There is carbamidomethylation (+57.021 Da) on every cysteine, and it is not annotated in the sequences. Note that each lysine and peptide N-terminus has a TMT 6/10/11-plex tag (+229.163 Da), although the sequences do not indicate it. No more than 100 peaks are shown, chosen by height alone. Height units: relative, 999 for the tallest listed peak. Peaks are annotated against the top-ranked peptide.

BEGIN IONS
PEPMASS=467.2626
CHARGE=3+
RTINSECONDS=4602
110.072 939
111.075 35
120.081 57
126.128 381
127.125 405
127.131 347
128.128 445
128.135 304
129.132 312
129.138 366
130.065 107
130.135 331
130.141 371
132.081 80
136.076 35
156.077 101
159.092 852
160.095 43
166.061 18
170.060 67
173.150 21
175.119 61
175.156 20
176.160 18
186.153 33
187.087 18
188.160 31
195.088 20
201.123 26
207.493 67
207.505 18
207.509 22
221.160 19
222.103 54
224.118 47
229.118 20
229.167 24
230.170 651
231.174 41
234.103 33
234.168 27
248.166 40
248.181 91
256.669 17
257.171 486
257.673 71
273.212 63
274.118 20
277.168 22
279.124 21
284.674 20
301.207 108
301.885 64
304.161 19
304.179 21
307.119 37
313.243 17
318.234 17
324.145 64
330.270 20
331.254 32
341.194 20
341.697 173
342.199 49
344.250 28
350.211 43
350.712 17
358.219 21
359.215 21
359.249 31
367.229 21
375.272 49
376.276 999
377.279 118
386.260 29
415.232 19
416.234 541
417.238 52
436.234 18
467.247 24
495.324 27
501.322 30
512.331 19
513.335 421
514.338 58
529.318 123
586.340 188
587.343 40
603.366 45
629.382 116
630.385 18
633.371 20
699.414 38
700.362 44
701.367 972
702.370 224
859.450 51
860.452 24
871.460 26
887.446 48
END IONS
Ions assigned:
376.276	y1+ +K
513.335	y2+ +H
257.171	y2++
699.414	y3+ +W
350.211	y3++
871.460	y5+ +GD
436.234	y5++
301.207	b1+ +A
416.234	b2+ +D
529.318	b3+ +L
586.340	b4+ +G
701.367	b5+ +D
887.446	b6+ +W
359.249	y1-NH3+
495.324	y2-H2O+
341.697	y3-NH3++
273.212	a1+
501.322	a3+
859.450	a6+
201.123	int DL-CO
229.118	int DL
324.145	int WH
110.072	imm(H)
159.092	imm(W)
230.170	whole tag
126.128	reporter
127.125	reporter
127.131	reporter
128.128	reporter
128.135	reporter
129.132	reporter
129.138	reporter
130.135	reporter
130.141	reporter
111.075	imm(H) 13C
160.095	imm(W) 13C
231.174	whole tag 13C
257.673	y2++ 13C
342.199	y3-NH3++ 13C
350.712	y3++ 13C
377.279	y1+ 13C
417.238	b2+ 13C
514.338	y2+ 13C
587.343	b4+ 13C
702.370	b5+ 13C
860.452	a6+ 13C
Top candidate: ADLGDWHK - secure
Modifications: only the fixed ones | Calculated monoisotopic mass: 1398.7661 Da | Backbone bonds with an ion: 7 of 7 | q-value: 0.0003 | Protein match: Titin (Ttn, A2ASS6) | Location: 30084-30091 | Neutral mass: 1398.766 Da | Order not fixed by the main ion series: none

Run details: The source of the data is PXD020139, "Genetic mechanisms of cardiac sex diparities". The sample is from Mus musculus. Sample conditions: material: heart; mixed conditions: sexes and strains or genotypes in one TMT set; fraction: 3. For digestion, trypsin was used. Run on Q Exactive HF, fragmented with HCD.